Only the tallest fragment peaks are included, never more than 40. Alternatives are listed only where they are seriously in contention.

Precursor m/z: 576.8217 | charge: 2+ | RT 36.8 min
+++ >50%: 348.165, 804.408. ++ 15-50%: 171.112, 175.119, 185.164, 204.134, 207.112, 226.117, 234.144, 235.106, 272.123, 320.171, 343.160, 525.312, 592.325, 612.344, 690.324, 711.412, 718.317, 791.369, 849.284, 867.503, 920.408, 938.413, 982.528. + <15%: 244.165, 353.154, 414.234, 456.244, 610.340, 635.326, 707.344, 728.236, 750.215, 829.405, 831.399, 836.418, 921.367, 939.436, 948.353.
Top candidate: AVDGVVSHQIK (prob. 0.99)
Elemental formula: C50H85N15O16; Intensity explained: 26%; Bonds covered: 6 of 10; Observed mass: 1151.629 Da; Order not fixed by the main ion series: A1-V2, H8-K11
Fragment annotation: 982.528 y9 | 171.112 b2 | 711.412 y6 | 612.344 y5 | 343.160 b4 | 272.123 int(VDG) | 867.503 y8 | 525.312 y4 | 353.154 int(SHQ)

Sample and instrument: Cleaved with trypsin. MS/MS acquired on Q Exactive.